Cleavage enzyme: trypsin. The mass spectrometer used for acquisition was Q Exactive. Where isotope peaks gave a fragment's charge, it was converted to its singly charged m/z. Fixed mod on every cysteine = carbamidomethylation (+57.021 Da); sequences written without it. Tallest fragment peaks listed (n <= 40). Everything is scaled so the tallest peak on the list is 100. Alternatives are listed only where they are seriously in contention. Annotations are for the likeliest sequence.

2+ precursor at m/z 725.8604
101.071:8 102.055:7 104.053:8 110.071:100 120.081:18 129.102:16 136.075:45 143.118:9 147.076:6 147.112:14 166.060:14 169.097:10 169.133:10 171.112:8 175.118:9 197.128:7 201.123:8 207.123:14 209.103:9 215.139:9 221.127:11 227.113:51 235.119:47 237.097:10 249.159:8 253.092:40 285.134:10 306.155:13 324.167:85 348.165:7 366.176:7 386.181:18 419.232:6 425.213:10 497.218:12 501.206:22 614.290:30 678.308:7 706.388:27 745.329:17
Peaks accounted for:
y2 227.11
y3 324.17
y4 425.21
y7 706.39
b3 386.18
b4 501.21
b5 614.29
b6 745.33
y2-H2O 209.10
y3-H2O 306.16
a2 221.13
internal-PA 169.10
internal-IT-H2O 197.13
internal-PH-CO 207.12
internal-IT 215.14
internal-PH 235.12
internal-HD 253.09
internal-FH 285.13
internal-HDL 366.18
internal-HDLM 497.22
M immonium 104.05
H immonium 110.07
F immonium 120.08
Peptide call: TFHDLMPAITPHA
Estimated confidence: 0.99
Formula: C66H99N17O18S | Error: -0.8 ppm | Explained intensity: 75% | Bonds covered: 7 of 12